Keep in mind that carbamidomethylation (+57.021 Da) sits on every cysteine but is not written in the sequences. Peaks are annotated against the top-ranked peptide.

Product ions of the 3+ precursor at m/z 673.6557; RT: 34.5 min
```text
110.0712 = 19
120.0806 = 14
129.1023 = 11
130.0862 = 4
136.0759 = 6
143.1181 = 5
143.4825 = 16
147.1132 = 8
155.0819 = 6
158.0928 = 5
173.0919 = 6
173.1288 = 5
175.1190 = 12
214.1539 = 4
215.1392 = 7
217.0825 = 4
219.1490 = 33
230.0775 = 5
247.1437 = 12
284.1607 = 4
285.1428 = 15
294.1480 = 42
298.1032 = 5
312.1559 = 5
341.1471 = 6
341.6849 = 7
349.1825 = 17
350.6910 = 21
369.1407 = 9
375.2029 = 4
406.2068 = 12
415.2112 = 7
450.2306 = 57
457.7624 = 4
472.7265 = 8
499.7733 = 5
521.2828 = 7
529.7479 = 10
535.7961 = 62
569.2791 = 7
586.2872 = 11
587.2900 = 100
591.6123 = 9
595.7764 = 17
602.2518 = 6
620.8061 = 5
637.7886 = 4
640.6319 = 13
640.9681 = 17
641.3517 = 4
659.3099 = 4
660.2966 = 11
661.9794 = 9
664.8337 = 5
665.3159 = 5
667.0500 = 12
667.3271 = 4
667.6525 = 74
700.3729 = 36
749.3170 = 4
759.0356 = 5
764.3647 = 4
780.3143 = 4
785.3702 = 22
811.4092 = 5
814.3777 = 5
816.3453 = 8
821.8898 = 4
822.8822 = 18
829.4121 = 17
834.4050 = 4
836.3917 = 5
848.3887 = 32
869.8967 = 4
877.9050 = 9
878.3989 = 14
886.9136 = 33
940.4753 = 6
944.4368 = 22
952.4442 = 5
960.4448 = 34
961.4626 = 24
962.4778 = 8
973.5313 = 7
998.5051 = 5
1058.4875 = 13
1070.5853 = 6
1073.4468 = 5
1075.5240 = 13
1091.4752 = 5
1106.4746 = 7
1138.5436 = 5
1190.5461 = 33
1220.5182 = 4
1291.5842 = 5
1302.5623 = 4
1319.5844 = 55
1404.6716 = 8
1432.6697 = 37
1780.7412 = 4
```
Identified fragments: y1 (175.1190), y3 (349.1825), y4 (450.2306), y5 (587.2900), y5++ (294.1480), y6 (700.3729), y6++ (350.6910), y7 (829.4121), y7++ (415.2112), y8 (944.4368), y8++ (472.7265), y9 (1058.4875), y9++ (529.7479), y10++ (586.2872), y14++ (822.8822), y15++ (886.9136), y15+++ (591.6123), y16++ (960.4448), y16+++ (640.6319), b2 (247.1437), b3 (375.2029), b7 (848.3887), b9 (1075.5240), b10 (1190.5461), b10++ (595.7764), b11 (1319.5844), b11++ (660.2966), b12 (1432.6697), b13++ (785.3702), y1-NH3 (158.0928), y5-H2O (569.2791), y5-H2O++ (285.1428), y6-H2O++ (341.6849), y7-H2O (811.4092), y7-H2O++ (406.2068), y15-H2O++ (877.9050), y15-NH3++ (878.3989), b11-NH3 (1302.5623), a2 (219.1490), a11 (1291.5842), a12 (1404.6716), prec-H2O+++ (667.6525), ND internal (230.0775), imm(H) (110.0712), imm(F) (120.0806), y16+++ M+1 (640.9681)
Hits: {"VFQSRDDINDEIHTSSR": "99%"}
PTMs: none | Calculated mass: 2017.9453 Da | Error: -0.0 ppm | Share of listed intensity explained: 72% | Cleavages seen: 12 of 16 | Species: Caenorhabditis elegans | Precursor neutral mass: 2017.945 Da | Specificity: one end was not made by the enzyme

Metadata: Taxonomy: Caenorhabditis elegans. Digest: trypsin. Spectrometer: Orbitrap Ascend.